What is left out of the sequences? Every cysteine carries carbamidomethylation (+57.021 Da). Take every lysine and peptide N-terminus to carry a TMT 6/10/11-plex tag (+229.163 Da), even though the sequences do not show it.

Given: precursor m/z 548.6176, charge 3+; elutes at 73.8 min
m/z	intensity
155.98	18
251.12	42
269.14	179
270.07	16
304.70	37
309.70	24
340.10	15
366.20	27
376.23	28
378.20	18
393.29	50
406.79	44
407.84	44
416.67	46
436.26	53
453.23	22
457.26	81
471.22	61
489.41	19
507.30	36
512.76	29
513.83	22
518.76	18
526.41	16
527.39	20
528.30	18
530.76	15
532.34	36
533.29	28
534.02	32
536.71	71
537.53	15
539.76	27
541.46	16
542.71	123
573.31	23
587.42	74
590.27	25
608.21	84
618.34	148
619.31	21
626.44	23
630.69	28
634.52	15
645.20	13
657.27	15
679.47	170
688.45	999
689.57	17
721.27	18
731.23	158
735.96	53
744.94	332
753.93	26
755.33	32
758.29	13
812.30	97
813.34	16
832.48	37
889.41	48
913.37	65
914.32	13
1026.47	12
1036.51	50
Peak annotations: y2-H2O at 251.12 | y2 at 269.14 | y5²⁺ at 304.70 | b1 at 393.29 | y7²⁺ at 406.79 | b6-H2O²⁺ at 436.26 | y4-H2O at 453.23 | y8²⁺ at 457.26 | y4 at 471.22 | prec-H2O³⁺ at 542.71 | b8²⁺ at 587.42 | y5 at 608.21 | b3 at 618.34 | b3 13C at 619.31 | y11²⁺ at 626.44 | b10-H2O²⁺ at 679.47 | b10²⁺ at 688.45 | b4 at 731.23 | b11²⁺ at 744.94 | y6 at 755.33 | y7 at 812.30 | y7 13C at 813.34 | b5 at 832.48 | b6 at 889.41 | y8 at 913.37 | y8 13C at 914.32 | y9 at 1026.47 | b7 at 1036.51
Suggested sequence: YPQLTGFHSDLH (confidence 0.99)
Elemental formula: C73[13C]4H111N18[15N]O21
Theoretical neutral mass: 1642.8306 Da
Error: +0.2 ppm
Share of listed intensity explained: 77%
Bond coverage: 9 of 11
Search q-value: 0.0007
Measured neutral mass: 1642.831 Da

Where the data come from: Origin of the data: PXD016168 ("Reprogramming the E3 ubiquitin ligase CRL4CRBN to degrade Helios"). The sample was prepared from Homo sapiens. Sample details: run type: fraction series; strain: Jurkat; material: cells; health: T-cell acute lymphoblastic leukemia cell line; time: 4 hours; tmt channels: vehicle (DMSO) x3, ALV1 1 µM, ALV2 1 µM; fraction: 5. enzyme=trypsin. Spectra from Orbitrap Fusion Lumos, fragmentation method CID. MS2 resolution: low (0.5 m/z tolerance).